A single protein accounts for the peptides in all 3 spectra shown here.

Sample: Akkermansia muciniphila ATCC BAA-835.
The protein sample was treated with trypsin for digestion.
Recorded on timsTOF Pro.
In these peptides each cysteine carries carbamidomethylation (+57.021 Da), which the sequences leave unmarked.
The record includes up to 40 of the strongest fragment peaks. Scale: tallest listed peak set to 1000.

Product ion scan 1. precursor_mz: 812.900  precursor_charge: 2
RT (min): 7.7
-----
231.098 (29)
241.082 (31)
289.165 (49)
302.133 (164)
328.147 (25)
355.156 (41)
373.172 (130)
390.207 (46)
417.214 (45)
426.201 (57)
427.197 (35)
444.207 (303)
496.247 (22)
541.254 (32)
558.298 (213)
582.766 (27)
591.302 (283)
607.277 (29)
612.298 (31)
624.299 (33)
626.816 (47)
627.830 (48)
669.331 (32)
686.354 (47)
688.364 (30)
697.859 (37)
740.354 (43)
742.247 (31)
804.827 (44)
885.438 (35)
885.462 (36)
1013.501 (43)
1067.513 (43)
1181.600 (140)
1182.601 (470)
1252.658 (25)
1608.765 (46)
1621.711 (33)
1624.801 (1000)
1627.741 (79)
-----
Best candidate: TEAAAPAQAQQPATGGR [99%]
Interpreted peaks:
-----
231.098 (29) (b(2))
241.082 (31) (unassigned)
289.165 (49) (y(3))
302.133 (164) (b(3))
328.147 (25) (unassigned)
355.156 (41) (b(4)-H2O)
373.172 (130) (b(4))
390.207 (46) (y(4))
417.214 (45) (unassigned)
426.201 (57) (b(5)-H2O)
427.197 (35) (unassigned)
444.207 (303) (b(5))
496.247 (22) (internal-PAQAQ)
541.254 (32) (b(6))
558.298 (213) (y(6))
582.766 (27) (unassigned)
591.302 (283) (y(12)^2+)
607.277 (29) (unassigned)
612.298 (31) (b(7))
624.299 (33) (unassigned)
626.816 (47) (y(13)^2+)
627.830 (48) (unassigned)
669.331 (32) (y(7)-NH3)
686.354 (47) (y(7))
688.364 (30) (unassigned)
697.859 (37) (y(15)^2+)
740.354 (43) (b(8))
742.247 (31) (unassigned)
804.827 (44) (unassigned)
885.438 (35) (unassigned)
885.462 (36) (y(9))
1013.501 (43) (y(10))
1067.513 (43) (b(11))
1181.600 (140) (y(12))
1182.601 (470) (unassigned)
1252.658 (25) (y(13))
1608.765 (46) (unassigned)
1621.711 (33) (unassigned)
1624.801 (1000) (precursor)
1627.741 (79) (unassigned)
-----

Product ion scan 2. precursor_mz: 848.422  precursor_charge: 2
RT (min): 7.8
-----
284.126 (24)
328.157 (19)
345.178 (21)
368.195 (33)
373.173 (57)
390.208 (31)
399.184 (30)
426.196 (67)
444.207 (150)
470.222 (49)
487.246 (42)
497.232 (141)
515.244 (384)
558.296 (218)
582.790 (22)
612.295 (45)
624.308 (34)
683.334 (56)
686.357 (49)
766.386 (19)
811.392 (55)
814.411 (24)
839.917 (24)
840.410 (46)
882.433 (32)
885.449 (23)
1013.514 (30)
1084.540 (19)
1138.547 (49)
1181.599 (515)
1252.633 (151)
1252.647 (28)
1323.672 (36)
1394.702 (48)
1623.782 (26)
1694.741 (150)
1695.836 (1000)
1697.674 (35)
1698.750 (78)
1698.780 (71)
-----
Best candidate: ATEAAAPAQAQQPATGGR [99%]
Interpreted peaks:
-----
284.126 (24) (b(3)-H2O)
328.157 (19) (unassigned)
345.178 (21) (a(4))
368.195 (33) (unassigned)
373.173 (57) (b(4))
390.208 (31) (y(4))
399.184 (30) (unassigned)
426.196 (67) (b(5)-H2O)
444.207 (150) (b(5))
470.222 (49) (unassigned)
487.246 (42) (a(6))
497.232 (141) (b(6)-H2O)
515.244 (384) (b(6))
558.296 (218) (y(6))
582.790 (22) (y(12)-NH3^2+)
612.295 (45) (b(7))
624.308 (34) (internal-PAQAQQ)
683.334 (56) (b(8))
686.357 (49) (y(7))
766.386 (19) (unassigned)
811.392 (55) (b(9))
814.411 (24) (y(8))
839.917 (24) (precursor-NH3^2+)
840.410 (46) (unassigned)
882.433 (32) (b(10))
885.449 (23) (y(9))
1013.514 (30) (y(10))
1084.540 (19) (y(11))
1138.547 (49) (b(12))
1181.599 (515) (y(12))
1252.633 (151) (y(13))
1252.647 (28) (unassigned)
1323.672 (36) (y(14))
1394.702 (48) (y(15))
1623.782 (26) (unassigned)
1694.741 (150) (unassigned)
1695.836 (1000) (precursor)
1697.674 (35) (unassigned)
1698.750 (78) (unassigned)
1698.780 (71) (unassigned)
-----

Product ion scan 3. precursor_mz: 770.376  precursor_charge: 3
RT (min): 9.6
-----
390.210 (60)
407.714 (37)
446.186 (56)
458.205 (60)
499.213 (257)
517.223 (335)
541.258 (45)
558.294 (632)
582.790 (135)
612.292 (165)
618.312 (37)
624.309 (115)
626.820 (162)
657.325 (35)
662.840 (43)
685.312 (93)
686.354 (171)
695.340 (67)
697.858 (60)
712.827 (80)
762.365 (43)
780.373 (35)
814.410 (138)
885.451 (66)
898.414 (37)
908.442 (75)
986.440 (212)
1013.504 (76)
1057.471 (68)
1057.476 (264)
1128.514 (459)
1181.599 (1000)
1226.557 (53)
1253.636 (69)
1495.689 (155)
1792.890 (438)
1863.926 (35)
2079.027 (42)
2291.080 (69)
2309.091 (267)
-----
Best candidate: TENTAPATEAAAPAQAQQPATGGR [99%]
Interpreted peaks:
-----
390.210 (60) (y(4))
407.714 (37) (y(8)^2+)
446.186 (56) (b(4))
458.205 (60) (unassigned)
499.213 (257) (b(5)-H2O)
517.223 (335) (b(5))
541.258 (45) (internal-PATEAA)
558.294 (632) (y(6))
582.790 (135) (y(12)-NH3^2+)
612.292 (165) (unassigned)
618.312 (37) (y(13)-NH3^2+)
624.309 (115) (internal-PAQAQQ)
626.820 (162) (y(13)^2+)
657.325 (35) (unassigned)
662.840 (43) (unassigned)
685.312 (93) (b(7))
686.354 (171) (y(7))
695.340 (67) (unassigned)
697.858 (60) (y(15)^2+)
712.827 (80) (unassigned)
762.365 (43) (unassigned)
780.373 (35) (unassigned)
814.410 (138) (y(8))
885.451 (66) (y(9))
898.414 (37) (unassigned)
908.442 (75) (unassigned)
986.440 (212) (b(10))
1013.504 (76) (y(10))
1057.471 (68) (unassigned)
1057.476 (264) (b(11))
1128.514 (459) (b(12))
1181.599 (1000) (y(12))
1226.557 (53) (unassigned)
1253.636 (69) (unassigned)
1495.689 (155) (b(16))
1792.890 (438) (y(19))
1863.926 (35) (y(20))
2079.027 (42) (y(22))
2291.080 (69) (unassigned)
2309.091 (267) (precursor)
-----

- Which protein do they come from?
  Small ribosomal subunit protein uS5 (rpsE, A0A2N8I790).

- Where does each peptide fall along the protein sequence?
  TENTAPATEAAAPAQAQQPATGGR (5-28), ATEAAAPAQAQQPATGGR (11-28), TEAAAPAQAQQPATGGR (12-28).

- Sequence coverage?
  Residues covered: 24; residues in the protein: 220; coverage: 11%.